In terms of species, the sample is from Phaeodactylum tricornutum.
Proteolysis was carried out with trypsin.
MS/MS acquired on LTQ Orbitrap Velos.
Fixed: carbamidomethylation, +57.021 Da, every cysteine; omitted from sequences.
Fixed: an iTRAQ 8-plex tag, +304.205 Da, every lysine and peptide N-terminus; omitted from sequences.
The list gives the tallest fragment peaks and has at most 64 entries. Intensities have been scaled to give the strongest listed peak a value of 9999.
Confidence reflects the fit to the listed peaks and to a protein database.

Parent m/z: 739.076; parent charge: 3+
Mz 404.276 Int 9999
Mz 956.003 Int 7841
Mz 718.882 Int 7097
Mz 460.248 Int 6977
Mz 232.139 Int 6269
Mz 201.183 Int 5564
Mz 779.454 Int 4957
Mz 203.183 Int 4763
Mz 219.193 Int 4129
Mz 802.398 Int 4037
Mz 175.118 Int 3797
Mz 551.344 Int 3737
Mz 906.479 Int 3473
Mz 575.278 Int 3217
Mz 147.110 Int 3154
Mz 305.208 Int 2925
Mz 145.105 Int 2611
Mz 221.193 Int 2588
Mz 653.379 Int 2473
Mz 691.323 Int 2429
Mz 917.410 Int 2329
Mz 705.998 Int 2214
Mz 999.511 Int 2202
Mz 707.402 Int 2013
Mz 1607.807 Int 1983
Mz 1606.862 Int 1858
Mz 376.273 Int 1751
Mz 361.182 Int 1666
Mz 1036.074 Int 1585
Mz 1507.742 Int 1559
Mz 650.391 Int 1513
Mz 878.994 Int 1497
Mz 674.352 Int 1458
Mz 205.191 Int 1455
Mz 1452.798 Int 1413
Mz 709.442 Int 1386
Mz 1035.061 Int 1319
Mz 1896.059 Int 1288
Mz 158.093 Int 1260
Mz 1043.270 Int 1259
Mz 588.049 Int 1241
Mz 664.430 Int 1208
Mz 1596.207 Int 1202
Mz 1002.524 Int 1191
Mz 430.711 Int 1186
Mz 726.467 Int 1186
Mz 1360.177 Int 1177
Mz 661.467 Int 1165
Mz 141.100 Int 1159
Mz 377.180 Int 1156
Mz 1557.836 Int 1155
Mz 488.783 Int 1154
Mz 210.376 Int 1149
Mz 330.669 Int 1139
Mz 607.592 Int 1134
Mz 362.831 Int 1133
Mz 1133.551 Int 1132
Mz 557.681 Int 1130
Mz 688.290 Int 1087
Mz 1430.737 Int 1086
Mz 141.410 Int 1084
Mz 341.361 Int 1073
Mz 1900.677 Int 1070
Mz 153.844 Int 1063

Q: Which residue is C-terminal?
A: R, arginine.

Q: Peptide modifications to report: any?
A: No reportable modification.

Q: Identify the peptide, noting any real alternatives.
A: VFLDSKDQVDVEGR - secure, 99%

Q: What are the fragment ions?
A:
158.093	y1-NH3
175.118	y1
232.139	y2
361.182	y3
404.276	b1
460.248	y4
551.344	b2
575.278	y5
664.430	b3
674.352	y6
707.402	b7²⁺
718.882	y10²⁺
779.454	b4
802.398	y7
906.479	y13²⁺
917.410	y8

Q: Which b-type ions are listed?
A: b1, b2, b3, b4 and b7.

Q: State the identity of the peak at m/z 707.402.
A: m/z 707.402 is b7²⁺: the first 7 residues (VFLDSKD), charge 2+.

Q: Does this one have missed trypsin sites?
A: 1 (after K6).

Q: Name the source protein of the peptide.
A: 40S ribosomal protein S7 (PTTT1_LOCUS36944, A0A8J9T8U1), residues 143 to 156 (shared; other genes: 1).